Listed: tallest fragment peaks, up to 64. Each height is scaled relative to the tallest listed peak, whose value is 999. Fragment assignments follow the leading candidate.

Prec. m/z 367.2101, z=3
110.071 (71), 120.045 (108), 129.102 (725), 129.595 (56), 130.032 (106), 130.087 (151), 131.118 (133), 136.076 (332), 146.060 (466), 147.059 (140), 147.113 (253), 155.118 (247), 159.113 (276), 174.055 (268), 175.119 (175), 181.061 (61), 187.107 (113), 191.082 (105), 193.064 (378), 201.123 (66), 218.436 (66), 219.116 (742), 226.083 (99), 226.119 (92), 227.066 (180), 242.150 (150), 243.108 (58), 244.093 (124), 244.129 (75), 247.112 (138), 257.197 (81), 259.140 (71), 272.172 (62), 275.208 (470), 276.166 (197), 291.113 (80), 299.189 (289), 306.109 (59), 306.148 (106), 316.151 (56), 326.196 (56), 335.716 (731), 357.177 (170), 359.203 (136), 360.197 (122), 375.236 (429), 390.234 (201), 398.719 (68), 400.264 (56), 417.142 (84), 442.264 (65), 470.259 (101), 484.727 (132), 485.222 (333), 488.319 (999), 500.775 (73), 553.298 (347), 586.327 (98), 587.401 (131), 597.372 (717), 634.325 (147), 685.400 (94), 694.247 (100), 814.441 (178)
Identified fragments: a2 = 159.113, y1 = 175.119, b2 = 187.107, y2 = 272.172, y6-18^2+ = 398.719, y3 = 400.264, y8^2+ = 500.775, y4 = 586.327, y5 = 685.400, y6 = 814.441
Assignment: VSVEVE[Carbamidomethyl]KPR
Est. probability: 35%
Measured neutral mass: 1098.608 Da

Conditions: The biological source of the sample is Homo sapiens. Proteins were proteolysed with trypsin. Spectra were recorded on Q Exactive using HCD fragmentation.